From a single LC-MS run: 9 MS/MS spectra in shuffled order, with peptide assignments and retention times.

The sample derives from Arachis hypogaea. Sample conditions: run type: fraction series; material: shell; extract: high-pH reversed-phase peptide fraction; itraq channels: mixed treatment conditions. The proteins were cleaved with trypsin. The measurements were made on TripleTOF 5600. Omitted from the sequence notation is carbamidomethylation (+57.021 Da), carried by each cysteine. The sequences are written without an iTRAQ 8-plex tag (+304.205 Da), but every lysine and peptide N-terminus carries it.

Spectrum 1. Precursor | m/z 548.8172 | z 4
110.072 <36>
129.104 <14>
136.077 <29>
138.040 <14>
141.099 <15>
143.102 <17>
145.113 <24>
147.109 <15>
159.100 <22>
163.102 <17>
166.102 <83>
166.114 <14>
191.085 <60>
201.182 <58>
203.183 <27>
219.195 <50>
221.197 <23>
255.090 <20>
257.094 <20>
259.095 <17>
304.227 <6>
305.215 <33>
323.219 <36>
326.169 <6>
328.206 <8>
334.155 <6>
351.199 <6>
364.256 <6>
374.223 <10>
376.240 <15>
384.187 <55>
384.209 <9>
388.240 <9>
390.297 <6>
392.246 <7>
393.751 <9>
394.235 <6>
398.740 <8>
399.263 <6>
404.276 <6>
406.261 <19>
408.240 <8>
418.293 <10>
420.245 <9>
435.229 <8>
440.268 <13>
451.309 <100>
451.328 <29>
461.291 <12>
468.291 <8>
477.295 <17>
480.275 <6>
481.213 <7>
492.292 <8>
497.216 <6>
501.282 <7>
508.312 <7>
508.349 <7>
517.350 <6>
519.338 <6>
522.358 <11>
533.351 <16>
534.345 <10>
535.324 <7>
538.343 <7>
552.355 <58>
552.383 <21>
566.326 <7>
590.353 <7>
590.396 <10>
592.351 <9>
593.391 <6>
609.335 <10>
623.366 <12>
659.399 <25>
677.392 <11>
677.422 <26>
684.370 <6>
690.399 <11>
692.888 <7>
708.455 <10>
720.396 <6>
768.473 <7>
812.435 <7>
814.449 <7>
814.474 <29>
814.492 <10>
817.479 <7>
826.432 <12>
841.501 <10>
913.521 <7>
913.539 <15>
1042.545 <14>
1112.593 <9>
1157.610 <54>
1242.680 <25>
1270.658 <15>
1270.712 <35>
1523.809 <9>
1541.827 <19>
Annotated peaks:
110.072: imm H
305.215: cleaved tag
398.740: b5-H2O 2+
406.261: b1
451.309: y1
477.295: b2
534.345: y2-H2O
659.399: b4-H2O
677.422: b4
708.455: y4
812.435: b13-NH3 2+
814.474: b5
913.539: b6
1157.610: b8
1270.712: b9
1523.809: b12-H2O
1541.827: b12
Top candidate: TALSHVEN[Deamidated]LITGVTK
Confidence: 0.95
Competing matches: n/a
RT (min): 27.7

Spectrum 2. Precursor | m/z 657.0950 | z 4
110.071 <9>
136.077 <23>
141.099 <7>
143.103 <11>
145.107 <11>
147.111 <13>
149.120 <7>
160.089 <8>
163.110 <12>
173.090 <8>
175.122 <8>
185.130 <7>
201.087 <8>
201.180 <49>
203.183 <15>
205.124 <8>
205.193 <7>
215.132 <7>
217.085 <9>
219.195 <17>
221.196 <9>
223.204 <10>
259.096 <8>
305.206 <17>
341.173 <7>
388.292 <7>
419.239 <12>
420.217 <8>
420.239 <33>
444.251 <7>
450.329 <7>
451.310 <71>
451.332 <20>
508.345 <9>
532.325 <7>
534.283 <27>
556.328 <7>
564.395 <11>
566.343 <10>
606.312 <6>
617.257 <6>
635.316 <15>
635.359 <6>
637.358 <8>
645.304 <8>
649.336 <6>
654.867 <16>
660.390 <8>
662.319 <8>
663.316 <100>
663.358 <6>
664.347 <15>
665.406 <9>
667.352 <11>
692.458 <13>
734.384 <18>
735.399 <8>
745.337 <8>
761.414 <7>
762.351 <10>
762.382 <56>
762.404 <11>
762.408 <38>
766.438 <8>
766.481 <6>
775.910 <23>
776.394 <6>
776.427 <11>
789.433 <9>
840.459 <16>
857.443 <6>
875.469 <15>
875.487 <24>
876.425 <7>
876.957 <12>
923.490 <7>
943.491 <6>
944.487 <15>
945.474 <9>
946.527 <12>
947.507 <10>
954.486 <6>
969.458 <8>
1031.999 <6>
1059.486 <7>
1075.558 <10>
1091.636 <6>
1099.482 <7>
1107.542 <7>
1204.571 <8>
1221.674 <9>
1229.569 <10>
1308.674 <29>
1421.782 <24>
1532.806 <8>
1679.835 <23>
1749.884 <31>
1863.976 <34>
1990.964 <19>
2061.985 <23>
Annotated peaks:
420.239: b1
451.310: y1
534.283: b2
564.395: y2
645.304: b3-H2O
654.867: y9 2+
663.316: b3
692.458: y4
762.404: b4
775.910: y11 2+
875.469: b5
923.490: y14-H2O 2+
946.527: b6
1075.558: b7
1221.674: y8
1421.782: y10
1532.806: y11-H2O
1863.976: y14
1990.964: b15
2061.985: b16
Top candidate: N[Deamidated]NEVLAEEISERDEGALK
Confidence: 0.95
Competing matches: n/a
RT (min): 27.9

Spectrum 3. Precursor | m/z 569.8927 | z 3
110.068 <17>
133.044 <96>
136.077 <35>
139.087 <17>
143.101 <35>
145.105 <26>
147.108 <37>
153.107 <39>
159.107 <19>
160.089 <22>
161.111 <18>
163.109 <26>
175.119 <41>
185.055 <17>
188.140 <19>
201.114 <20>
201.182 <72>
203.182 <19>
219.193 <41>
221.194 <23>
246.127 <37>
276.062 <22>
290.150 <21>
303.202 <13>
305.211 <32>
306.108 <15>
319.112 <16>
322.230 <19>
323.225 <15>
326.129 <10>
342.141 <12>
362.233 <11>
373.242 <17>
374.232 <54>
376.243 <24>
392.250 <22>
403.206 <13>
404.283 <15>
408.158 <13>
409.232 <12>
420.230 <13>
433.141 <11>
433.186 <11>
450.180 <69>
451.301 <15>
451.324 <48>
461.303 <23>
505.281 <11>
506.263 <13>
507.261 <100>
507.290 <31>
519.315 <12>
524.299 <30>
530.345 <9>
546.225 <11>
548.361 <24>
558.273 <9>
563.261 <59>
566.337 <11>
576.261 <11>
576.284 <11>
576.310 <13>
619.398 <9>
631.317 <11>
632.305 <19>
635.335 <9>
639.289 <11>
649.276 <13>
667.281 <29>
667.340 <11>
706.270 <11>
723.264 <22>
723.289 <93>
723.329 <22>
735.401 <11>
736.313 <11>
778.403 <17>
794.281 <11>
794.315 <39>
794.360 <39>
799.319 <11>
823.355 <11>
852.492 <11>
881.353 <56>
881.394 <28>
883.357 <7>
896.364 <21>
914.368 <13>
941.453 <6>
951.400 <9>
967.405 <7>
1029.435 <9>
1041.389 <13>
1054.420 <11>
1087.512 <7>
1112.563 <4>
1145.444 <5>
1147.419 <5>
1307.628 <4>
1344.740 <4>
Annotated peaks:
133.044: imm C(cam)
175.119: y1
290.150: y2
305.211: cleaved tag
392.250: b1
450.180: y3
546.225: y4-NH3
563.261: y4
706.270: y5-NH3
723.289: y5
794.315: y6
881.353: y7
896.364: b5-H2O
914.368: b5
967.405: b6-H2O
1041.389: y8
1145.444: b7
Top candidate: SDCCSACICDR
Confidence: 0.99
Competing matches: n/a
RT (min): 5.0

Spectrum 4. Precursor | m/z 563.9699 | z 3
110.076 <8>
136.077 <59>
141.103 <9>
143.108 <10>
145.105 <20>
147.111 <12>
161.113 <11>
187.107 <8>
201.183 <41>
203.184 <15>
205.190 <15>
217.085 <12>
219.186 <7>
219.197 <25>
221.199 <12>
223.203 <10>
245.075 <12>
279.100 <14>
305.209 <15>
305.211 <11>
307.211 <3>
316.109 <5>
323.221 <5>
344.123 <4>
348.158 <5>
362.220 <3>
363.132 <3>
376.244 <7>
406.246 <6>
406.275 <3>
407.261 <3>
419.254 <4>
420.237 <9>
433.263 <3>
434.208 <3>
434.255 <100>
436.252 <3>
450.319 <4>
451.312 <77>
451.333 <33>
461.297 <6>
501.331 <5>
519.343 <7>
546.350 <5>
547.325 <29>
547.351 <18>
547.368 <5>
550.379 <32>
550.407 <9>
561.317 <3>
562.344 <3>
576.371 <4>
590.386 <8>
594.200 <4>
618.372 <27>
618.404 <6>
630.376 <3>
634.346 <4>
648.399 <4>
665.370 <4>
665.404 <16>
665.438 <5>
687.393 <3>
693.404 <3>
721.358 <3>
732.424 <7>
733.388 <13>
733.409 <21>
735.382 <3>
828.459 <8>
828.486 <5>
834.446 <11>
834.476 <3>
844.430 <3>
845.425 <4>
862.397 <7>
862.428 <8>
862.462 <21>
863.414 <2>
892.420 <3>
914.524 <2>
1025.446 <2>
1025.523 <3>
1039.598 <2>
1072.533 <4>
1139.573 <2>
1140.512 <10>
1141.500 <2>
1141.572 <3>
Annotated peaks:
136.077: imm Y
305.211: cleaved tag
434.255: b1
451.312: y1
519.343: a2
550.379: y2
590.386: a3
618.372: b3
648.399: y3-NH3
665.404: y3
733.409: b4
828.486: y4
834.446: a5
844.430: b5-H2O
845.425: b5-NH3
862.462: b5
1025.523: b6
1072.533: y6
Top candidate: EIAN[Deamidated]EYDVK
Confidence: 0.98
Competing matches: n/a
RT (min): 13.7

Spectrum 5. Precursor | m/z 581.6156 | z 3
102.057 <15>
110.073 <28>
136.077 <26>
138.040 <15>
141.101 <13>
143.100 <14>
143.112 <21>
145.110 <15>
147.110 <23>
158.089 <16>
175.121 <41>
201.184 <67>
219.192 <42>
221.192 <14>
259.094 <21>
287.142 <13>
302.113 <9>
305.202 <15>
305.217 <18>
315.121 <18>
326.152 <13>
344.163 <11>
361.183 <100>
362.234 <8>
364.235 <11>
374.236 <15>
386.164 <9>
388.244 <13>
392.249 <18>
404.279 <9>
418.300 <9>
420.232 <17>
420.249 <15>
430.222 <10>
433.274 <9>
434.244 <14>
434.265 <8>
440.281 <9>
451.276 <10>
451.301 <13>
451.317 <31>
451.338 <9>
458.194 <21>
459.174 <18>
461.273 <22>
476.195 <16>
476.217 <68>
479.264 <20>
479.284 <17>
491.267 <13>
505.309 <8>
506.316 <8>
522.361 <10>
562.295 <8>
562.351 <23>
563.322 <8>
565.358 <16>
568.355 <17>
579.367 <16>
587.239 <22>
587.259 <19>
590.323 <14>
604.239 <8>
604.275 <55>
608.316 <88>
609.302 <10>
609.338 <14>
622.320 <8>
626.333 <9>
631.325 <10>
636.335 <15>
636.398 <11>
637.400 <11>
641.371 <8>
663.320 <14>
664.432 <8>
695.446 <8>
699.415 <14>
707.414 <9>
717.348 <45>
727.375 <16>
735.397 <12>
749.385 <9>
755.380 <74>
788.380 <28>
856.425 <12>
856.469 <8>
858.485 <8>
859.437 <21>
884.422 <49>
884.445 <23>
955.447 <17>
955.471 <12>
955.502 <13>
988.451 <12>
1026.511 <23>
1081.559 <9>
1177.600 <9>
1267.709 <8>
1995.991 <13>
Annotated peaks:
102.057: imm E
175.121: y1
287.142: y2-NH3
344.163: y3-NH3
361.183: y3
392.249: b1
430.222: y8 2+
451.276: a2
458.194: y4-H2O
461.273: b2-H2O
476.217: y4
479.284: b2
587.239: y5-NH3
590.323: b3-H2O
604.275: y5
608.316: b3
717.348: y6
755.380: b4
788.380: y7
859.437: y8
884.422: b5
955.471: b6
988.451: y9
1026.511: b7
Top candidate: SSEFEAAIQN[Deamidated]GER
Confidence: 0.99
Competing matches: n/a
RT (min): 20.1

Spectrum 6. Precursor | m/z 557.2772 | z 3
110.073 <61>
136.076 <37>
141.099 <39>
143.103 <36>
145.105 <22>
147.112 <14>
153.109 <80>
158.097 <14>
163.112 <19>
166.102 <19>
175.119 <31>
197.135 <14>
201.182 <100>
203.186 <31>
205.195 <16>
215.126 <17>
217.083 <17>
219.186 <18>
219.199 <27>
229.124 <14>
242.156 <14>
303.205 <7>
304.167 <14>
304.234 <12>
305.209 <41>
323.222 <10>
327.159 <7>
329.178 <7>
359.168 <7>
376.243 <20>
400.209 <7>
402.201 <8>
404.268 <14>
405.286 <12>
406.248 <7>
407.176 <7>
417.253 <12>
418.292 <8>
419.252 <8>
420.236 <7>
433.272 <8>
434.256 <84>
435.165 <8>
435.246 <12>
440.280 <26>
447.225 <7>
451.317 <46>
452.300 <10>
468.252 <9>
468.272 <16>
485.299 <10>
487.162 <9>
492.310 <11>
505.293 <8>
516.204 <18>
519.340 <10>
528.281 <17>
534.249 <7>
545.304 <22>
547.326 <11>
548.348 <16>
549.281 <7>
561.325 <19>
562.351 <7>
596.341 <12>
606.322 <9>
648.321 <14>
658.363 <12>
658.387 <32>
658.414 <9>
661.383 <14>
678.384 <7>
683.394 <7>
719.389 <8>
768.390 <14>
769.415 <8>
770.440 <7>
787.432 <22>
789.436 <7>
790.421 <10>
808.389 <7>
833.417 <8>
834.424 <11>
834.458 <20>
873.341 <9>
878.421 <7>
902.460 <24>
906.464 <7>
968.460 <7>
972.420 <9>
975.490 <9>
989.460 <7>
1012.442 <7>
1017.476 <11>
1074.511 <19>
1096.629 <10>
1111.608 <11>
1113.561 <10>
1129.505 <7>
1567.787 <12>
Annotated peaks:
136.076: imm Y
175.119: y1
304.167: y2
417.253: y3
440.280: a1
468.272: b1
528.281: y4-NH3
545.304: y4
596.341: b2
658.387: y5
768.390: b4
769.415: y6-H2O
787.432: y6
902.460: y7
1012.442: b6
1017.476: y8
1074.511: y9
Top candidate: YQGDN[Deamidated]ELQLER
Confidence: 0.99
Competing matches: n/a
RT (min): 15.9

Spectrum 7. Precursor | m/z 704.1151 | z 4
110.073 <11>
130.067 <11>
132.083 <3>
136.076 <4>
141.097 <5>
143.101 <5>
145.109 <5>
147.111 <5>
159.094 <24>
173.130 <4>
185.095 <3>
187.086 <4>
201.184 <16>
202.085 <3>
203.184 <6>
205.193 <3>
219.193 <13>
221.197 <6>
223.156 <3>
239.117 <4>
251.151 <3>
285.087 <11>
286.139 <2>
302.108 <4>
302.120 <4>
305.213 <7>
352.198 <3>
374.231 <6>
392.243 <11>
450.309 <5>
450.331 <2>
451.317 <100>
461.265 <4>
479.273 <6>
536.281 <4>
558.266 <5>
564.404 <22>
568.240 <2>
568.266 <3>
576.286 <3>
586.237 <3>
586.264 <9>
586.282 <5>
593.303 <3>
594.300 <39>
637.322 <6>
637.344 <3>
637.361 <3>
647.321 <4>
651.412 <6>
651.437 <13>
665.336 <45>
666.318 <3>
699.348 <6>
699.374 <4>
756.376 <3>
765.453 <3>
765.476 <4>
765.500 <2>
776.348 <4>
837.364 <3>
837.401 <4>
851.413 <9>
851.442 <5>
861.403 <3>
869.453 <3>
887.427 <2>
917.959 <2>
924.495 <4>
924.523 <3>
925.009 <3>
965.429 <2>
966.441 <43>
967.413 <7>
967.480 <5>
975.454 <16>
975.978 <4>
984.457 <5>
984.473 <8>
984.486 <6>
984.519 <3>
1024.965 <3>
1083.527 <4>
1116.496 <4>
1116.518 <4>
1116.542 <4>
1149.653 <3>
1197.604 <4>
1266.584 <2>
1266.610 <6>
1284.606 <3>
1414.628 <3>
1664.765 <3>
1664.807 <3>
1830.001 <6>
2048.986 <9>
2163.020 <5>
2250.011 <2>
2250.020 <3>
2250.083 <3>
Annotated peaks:
110.073: imm H
136.076: imm Y
159.094: imm W
223.156: internal HI-CO
251.151: internal HI
286.139: internal GID
305.213: cleaved tag
352.198: internal THI
374.231: y4-H2O 2+
392.243: b1
451.317: y1
461.265: b2-H2O
479.273: b2
564.404: y2
576.286: b3-H2O
586.264: internal PSYTH
594.300: b3
637.344: a4
647.321: b4-H2O
651.437: y3
665.336: b4
765.476: y4
776.348: b11 2+
851.413: b5
861.403: b13 2+
917.959: b14 2+
924.523: y14 2+
966.441: b6
975.454: b15 2+
1116.518: b18-H2O 2+
1414.628: b10
1664.765: b12
1830.001: y14-H2O
2048.986: b16
2163.020: b17
2250.083: b18
Top candidate: SSN[Deamidated]AWDPSYTHIGIDVNSIK
Confidence: 0.99
Competing matches: n/a
RT (min): 36.0

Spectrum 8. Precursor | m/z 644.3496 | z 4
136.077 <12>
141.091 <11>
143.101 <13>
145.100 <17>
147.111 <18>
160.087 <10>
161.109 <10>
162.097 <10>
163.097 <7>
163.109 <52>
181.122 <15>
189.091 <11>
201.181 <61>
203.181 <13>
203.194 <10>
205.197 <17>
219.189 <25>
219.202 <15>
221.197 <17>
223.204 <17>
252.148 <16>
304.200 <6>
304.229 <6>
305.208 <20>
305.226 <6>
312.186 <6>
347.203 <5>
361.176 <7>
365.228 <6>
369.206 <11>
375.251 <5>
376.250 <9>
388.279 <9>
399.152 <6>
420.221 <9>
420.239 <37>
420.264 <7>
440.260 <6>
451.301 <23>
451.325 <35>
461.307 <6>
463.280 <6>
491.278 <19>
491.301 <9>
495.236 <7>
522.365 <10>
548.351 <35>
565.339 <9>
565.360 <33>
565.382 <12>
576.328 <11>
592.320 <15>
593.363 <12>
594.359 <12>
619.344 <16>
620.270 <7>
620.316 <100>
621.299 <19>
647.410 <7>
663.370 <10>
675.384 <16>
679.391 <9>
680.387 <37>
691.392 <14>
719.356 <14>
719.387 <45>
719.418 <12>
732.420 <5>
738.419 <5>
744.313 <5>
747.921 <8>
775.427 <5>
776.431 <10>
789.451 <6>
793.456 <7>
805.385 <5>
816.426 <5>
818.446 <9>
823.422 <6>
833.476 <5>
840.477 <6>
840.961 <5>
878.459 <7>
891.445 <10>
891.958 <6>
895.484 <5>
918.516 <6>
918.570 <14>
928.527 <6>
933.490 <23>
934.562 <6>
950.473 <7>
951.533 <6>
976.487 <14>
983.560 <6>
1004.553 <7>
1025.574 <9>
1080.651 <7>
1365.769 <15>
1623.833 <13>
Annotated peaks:
420.239: b1
451.325: y1
463.280: a2
491.278: b2
565.360: y2
592.320: a3
619.344: y11 3+
620.316: b3
663.370: y3-NH3
680.387: y3
691.392: a4
719.387: b4
747.921: b8 2+
776.431: y4-NH3
818.446: b5
833.476: y5-NH3
928.527: y11 2+
933.490: b6
951.533: y6
1365.769: b7
Top candidate: DAEVVDKEETGLN[Deamidated]NK
Confidence: 0.95
Competing matches: n/a
RT (min): 14.1

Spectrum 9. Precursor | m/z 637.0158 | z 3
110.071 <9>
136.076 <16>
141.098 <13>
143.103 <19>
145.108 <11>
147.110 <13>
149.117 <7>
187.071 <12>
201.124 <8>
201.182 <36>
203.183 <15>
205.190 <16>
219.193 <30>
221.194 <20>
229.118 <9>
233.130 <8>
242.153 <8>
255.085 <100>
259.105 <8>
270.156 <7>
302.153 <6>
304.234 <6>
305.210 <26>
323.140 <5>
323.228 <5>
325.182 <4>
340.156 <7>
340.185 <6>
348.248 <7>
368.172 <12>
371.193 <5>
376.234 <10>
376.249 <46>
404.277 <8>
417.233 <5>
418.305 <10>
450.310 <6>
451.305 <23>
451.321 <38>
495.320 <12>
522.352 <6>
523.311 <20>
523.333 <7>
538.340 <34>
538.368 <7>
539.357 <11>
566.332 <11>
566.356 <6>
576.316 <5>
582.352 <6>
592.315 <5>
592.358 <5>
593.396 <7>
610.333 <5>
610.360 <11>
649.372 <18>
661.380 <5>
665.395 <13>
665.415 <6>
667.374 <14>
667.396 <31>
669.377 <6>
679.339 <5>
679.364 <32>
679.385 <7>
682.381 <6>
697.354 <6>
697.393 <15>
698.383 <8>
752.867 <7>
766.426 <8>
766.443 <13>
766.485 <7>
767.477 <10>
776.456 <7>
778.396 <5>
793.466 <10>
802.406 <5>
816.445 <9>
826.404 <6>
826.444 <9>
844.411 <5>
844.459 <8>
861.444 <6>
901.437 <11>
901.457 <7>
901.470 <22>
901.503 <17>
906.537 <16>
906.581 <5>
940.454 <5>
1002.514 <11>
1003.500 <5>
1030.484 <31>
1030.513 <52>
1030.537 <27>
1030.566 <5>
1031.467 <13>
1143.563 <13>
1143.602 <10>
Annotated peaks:
348.248: a1
376.249: b1
451.321: y1
495.320: a2
523.311: b2
538.340: y2
582.352: a3
610.360: b3
649.372: y3-H2O
667.396: y3
679.364: b4-H2O
697.393: b4
826.444: b5-H2O
844.459: b5
901.470: b6
1030.513: b7
1143.602: b8
Top candidate: AFSSFGEIVESK
Confidence: 0.90
Competing matches: n/a
RT (min): 40.1